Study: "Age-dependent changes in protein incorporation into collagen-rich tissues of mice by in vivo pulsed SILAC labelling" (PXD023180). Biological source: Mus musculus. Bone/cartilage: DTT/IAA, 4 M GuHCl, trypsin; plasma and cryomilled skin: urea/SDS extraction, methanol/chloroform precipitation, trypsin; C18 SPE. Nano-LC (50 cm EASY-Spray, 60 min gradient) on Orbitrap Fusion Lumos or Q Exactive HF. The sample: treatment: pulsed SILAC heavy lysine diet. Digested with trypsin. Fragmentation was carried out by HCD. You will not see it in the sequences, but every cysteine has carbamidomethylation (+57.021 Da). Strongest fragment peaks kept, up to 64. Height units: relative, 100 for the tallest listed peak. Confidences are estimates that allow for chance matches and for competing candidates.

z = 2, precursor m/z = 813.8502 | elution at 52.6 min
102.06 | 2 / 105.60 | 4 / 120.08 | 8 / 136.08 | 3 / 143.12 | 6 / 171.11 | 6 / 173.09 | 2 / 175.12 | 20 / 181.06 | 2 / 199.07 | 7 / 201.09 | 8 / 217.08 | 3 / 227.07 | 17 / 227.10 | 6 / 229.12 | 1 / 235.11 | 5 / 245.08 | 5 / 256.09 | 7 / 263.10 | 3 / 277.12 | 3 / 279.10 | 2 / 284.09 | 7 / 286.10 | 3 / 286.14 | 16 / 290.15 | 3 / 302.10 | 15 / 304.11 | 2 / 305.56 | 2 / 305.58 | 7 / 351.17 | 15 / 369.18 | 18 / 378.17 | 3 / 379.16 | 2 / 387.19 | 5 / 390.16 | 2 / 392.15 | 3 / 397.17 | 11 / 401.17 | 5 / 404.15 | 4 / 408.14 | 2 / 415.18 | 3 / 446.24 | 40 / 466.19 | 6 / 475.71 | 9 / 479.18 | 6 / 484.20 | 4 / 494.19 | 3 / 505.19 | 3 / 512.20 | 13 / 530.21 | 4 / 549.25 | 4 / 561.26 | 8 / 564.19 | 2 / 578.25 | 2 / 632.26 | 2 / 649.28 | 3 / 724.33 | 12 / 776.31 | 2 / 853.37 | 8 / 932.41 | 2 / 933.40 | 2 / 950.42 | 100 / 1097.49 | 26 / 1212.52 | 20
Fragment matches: 950.42 y8 | 446.24 y4 | 1097.49 y9 | 1212.52 y10 | 175.12 y1 | 227.07 b2-H2O | 286.14 internal DGL | 302.10 b3 | 512.20 b5-H2O | 724.33 y6 | 397.17 b4-H2O | 475.71 y8^2 | 120.08 imm(F) | 561.26 y5 | 853.37 y7 | 284.09 b3-H2O | 171.11 internal GL | 227.10 internal PE | 143.12 internal GL-CO | 245.08 b2 | 387.19 a4 | 401.17 internal DGLD | 235.11 internal DF-CO | 549.25 y9^2 | 530.21 b5 | 415.18 b4 | 290.15 y2 | 505.19 internal PEYD | 263.10 internal DF | 136.08 imm(Y) | 217.08 a2 | 932.41 y8-H2O | 933.40 y8-NH3 | 102.06 a1 | 279.10 internal YD | 408.14 internal EYD | 390.16 internal PEY | 229.12 internal LD
Candidates: {"EDGLDFPEYDGVDR": "99%"}
Chemical formula: C70H99N17O28
Calculated mass: 1625.6845 Da
Mass error: +0.8 ppm
Explained intensity: 77%
Backbone bonds with an ion: 11 of 13
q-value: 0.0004
Species: Mus musculus
Cleavage: one end was not made by the enzyme